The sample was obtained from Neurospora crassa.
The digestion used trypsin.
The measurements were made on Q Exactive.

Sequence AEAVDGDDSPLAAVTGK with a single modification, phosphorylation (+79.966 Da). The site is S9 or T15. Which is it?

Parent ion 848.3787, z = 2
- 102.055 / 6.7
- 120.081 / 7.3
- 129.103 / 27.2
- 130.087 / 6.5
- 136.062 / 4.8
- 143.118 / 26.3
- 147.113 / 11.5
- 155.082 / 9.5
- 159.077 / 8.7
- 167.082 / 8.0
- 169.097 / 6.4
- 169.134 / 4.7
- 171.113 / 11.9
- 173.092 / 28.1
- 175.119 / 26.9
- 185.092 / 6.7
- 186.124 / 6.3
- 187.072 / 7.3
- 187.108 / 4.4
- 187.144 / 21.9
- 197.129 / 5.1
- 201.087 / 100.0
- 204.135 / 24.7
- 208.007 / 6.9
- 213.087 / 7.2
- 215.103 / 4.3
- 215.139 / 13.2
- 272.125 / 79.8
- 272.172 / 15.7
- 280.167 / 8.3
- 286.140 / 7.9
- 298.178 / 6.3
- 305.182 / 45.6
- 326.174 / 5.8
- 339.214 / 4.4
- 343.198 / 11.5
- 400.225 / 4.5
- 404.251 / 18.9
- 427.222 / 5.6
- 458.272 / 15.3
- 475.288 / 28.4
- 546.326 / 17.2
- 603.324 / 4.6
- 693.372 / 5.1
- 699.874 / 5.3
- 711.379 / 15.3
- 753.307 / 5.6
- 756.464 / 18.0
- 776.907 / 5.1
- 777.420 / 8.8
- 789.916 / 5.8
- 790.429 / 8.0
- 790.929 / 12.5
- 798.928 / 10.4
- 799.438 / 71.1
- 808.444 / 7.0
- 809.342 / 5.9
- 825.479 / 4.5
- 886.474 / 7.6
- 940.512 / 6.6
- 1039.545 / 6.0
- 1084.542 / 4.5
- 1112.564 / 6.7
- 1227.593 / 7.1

What is seen for y3 at 305.182, y4 at 404.251 and y5 at 475.288 fits S9 and does not fit T15. AEAVDGDDS(ph)PLAAVTGK, modified at S9.

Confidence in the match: confident
Fragment assignments:
immonium E: 102.055
y1-H2O: 129.103
y1-NH3: 130.087
internal-AV-CO: 143.118
y1: 147.113
internal-TG: 159.077
internal-AV: 171.113
a2: 173.092
y2-H2O: 186.124
y2-NH3: 187.108
b2: 201.087
y2: 204.135
internal-VD: 215.103
b3: 272.125
internal-AVD: 286.140
y3: 305.182
internal-AAVT: 343.198
y4: 404.251
y5: 475.288
y6: 546.326
y8: 756.464
y9-H3PO4: 825.479
y10-H3PO4: 940.512
y12-H3PO4: 1112.564
y13-H3PO4: 1227.593